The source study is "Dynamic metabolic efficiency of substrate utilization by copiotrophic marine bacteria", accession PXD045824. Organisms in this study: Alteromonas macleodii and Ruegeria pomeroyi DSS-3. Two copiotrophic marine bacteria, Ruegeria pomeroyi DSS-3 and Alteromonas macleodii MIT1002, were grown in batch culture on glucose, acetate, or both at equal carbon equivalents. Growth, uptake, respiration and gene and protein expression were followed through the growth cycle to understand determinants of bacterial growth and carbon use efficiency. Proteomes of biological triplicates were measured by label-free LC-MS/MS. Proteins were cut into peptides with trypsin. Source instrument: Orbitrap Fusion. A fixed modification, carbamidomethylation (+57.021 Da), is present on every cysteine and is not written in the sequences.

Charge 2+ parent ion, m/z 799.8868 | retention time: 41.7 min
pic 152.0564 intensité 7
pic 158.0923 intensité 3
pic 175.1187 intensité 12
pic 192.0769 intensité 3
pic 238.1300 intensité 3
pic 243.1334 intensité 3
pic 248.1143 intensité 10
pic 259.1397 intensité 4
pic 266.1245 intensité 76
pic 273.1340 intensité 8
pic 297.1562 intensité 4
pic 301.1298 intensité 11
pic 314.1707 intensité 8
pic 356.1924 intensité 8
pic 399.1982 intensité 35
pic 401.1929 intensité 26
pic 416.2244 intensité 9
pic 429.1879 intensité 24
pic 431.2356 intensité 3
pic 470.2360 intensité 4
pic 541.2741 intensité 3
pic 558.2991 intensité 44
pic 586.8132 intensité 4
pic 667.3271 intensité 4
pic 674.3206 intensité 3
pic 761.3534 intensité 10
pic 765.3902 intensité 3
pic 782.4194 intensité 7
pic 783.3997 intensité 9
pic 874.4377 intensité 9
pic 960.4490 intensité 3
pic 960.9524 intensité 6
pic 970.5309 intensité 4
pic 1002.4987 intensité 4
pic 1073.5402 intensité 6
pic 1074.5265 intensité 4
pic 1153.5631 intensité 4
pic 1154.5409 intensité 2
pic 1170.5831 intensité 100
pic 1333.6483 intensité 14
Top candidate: AGHYPAQLSGGEQQR (confidence 99%)
PTMs: none; Calculated mass: 1597.7597 Da; Error: -0.4 ppm; Protein's organism: Ruegeria pomeroyi; Observed mass: 1597.759 Da
Matched peaks: y1-NH3 at 158.0923; y1 at 175.1187; a3 at 238.1300; b3-H2O at 248.1143; b3 at 266.1245; int HY-CO at 273.1340; int PAQ at 297.1562; int HY at 301.1298; a4 at 401.1929; b4 at 429.1879; y3 at 431.2356; y12^2 at 667.3271; y6 at 674.3206; y7 at 761.3534; y8 at 874.4377; y9 at 1002.4987; y10 at 1073.5402; y11-NH3 at 1153.5631; y11 at 1170.5831; y12 at 1333.6483